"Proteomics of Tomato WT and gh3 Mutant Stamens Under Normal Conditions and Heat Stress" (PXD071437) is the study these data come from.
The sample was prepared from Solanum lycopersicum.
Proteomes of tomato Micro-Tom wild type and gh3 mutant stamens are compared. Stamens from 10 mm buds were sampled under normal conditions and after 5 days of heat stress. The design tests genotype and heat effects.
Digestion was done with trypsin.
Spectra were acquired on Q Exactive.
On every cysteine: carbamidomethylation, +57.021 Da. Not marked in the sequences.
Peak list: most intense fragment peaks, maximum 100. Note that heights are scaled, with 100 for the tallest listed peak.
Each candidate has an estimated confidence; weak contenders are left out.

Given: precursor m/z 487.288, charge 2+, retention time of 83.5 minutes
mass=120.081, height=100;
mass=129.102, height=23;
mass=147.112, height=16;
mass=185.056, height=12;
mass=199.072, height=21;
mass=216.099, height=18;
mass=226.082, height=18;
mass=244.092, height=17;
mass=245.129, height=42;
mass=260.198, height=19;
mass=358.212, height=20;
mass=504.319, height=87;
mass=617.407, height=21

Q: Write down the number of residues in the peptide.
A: 8 residues in total.

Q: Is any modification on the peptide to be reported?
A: No.

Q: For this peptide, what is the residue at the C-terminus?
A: Lysine (K)

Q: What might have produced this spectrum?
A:
1. NELLPFIK: near certain, 99%

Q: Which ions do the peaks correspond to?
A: y1+ = 147.11; y2+ = 260.20; y4+ = 504.32; y5+ = 617.41; b2+ = 244.09; y1-H2O+ = 129.10; b2-H2O+ = 226.08; a2+ = 216.10; internal PF = 245.13; internal LPF = 358.21; Imm-F = 120.08

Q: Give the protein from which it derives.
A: Prolyl endopeptidase (LOC101265753, A0A3Q7HMK0), residues 290 to 297.

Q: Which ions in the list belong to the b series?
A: b2.

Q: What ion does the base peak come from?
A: The ion at m/z 120.081 is Imm-F, corresponding to the immonium ion of phenylalanine.